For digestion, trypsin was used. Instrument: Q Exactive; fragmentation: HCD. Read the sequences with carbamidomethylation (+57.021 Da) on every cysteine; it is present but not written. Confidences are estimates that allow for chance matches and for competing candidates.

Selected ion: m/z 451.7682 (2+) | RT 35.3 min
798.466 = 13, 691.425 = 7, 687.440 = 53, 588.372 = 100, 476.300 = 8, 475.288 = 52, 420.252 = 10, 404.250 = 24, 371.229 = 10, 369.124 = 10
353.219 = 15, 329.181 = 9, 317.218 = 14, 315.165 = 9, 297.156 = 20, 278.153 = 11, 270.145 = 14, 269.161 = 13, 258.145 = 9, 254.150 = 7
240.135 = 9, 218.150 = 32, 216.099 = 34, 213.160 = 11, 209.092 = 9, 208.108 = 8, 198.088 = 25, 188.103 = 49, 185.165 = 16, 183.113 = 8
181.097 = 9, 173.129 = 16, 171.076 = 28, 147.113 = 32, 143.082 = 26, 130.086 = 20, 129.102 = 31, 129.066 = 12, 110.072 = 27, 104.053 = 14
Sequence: NTVLASVAK
Probability: 0.99
Mods: none
Mass error: -1.6 ppm
Backbone bonds with an ion: 7 of 8
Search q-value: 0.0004
Neutral mass: 901.522 Da
Assignments: 129.102 y1-H2O, 130.086 y1-NH3, 147.113 y1, 185.165 internal VL-CO, 188.103 a2, 198.088 b2-H2O, 213.160 internal VL, 216.099 b2, 218.150 y2, 240.135 internal ASV-H2O, 258.145 internal ASV, 297.156 b3-H2O, 315.165 b3, 317.218 y3, 329.181 internal ASVA, 371.229 internal VLAS, 404.250 y4, 475.288 y5, 588.372 y6, 687.440 y7